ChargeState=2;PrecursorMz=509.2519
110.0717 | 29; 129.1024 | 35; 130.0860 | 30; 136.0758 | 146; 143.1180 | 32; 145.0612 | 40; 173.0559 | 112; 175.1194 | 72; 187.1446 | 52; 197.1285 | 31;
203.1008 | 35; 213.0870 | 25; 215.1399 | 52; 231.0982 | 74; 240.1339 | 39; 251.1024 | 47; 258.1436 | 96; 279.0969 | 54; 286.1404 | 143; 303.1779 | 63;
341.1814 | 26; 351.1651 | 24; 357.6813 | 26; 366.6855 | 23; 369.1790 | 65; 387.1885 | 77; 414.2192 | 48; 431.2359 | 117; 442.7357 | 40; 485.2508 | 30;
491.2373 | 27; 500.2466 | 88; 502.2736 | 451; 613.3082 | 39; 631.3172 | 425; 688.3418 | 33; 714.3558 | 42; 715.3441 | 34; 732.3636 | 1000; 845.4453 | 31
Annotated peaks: 732.3636: y6, 502.2736: y4, 631.3172: y5, 286.1404: b3, 431.2359: y3, 173.0559: b2, 258.1436: a3, 500.2466: parent-H2O 2+, 387.1885: b4, 231.0982: TE internal, 175.1194: y1, 369.1790: b4-H2O, 303.1779: y2, 215.1399: LT internal, 187.1446: LT-CO internal, 414.2192: y7-H2O 2+, 714.3558: y6-H2O, 145.0612: a2, 442.7357: y8-H2O 2+, 613.3082: y5-H2O, 203.1008: TE-CO internal, 715.3441: y6-NH3, 197.1285: LT-H2O internal, 845.4453: y7, 485.2508: y4-NH3, 357.6813: y6-H2O 2+, 213.0870: TE-H2O internal, 366.6855: y6 2+
Best match: DGLTEAQQR (high)
PTMs: none
Formula: C40H68N14O17
Calculated mass: 1016.4887 Da
Error: +0.6 ppm
Explained intensity: 86%
Cleavages seen: 7 of 8
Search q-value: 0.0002
Species: Ramazzottius varieornatus
Observed mass: 1016.489 Da
Order not fixed by the main ion series: D1-G2

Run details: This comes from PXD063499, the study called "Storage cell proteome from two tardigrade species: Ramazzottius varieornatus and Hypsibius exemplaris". Species listed for the study: Ramazzottius varieornatus and Hypsibius exemplaris. The sample: material: storage cells; treatment: starved 48 h. The enzyme used for digestion was trypsin. Spectra from Orbitrap Exploris 480, fragmentation method HCD.